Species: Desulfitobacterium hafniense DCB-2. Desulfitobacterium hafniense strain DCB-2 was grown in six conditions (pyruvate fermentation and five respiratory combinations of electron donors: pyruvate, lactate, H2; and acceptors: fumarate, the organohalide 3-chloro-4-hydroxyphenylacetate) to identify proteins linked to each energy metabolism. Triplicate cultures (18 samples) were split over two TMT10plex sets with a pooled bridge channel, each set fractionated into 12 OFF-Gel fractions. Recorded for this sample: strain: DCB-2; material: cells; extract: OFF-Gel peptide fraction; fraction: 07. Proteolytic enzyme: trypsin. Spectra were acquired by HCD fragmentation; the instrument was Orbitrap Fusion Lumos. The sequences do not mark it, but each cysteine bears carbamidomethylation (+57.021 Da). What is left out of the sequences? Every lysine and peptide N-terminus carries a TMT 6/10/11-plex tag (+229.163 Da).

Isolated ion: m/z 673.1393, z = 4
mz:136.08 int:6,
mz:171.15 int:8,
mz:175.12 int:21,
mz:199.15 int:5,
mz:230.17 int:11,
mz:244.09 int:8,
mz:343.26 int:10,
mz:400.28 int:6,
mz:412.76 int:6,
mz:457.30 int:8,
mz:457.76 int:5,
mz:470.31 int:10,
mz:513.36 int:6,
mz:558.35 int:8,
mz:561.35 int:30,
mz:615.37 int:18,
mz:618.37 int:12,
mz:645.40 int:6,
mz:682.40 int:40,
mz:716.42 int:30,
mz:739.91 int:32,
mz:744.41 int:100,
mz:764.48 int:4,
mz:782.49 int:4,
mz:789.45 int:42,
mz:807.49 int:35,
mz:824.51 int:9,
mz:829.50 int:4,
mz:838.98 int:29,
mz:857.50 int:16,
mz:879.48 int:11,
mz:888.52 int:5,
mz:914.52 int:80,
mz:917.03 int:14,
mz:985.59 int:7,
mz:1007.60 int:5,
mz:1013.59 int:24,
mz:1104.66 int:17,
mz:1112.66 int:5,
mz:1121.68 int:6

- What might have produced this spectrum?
  LNTGEIGVVVDQNPSIPTRPVVR
Estimated confidence: high, 99%
Next best: n/a

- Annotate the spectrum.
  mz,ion
175.12,y1
470.31,y4
824.51,y7
412.76,y7^2
1121.68,y10
561.35,y10^2
618.37,y11^2
682.40,y12^2
739.91,y13^2
789.45,y14^2
838.98,y15^2
888.52,y16^2
917.03,y17^2
343.26,b1
457.30,b2
558.35,b3
615.37,b4
744.41,b5
857.50,b6
914.52,b7
1013.59,b8
1112.66,b9
807.49,y7-NH3
1007.60,y9-NH3
1104.66,y10-NH3
716.42,a5
829.50,a6
985.59,a8
171.15,VV-CO internal
199.15,VV internal
244.09,DQ internal
230.17,whole tag

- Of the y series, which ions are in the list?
  y1, y4, y7, y10, y11, y12, y13, y14, y15, y16 and y17.

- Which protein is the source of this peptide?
  Metal dependent phosphohydrolase (Dhaf_3058, B8G020), residues 300 to 322.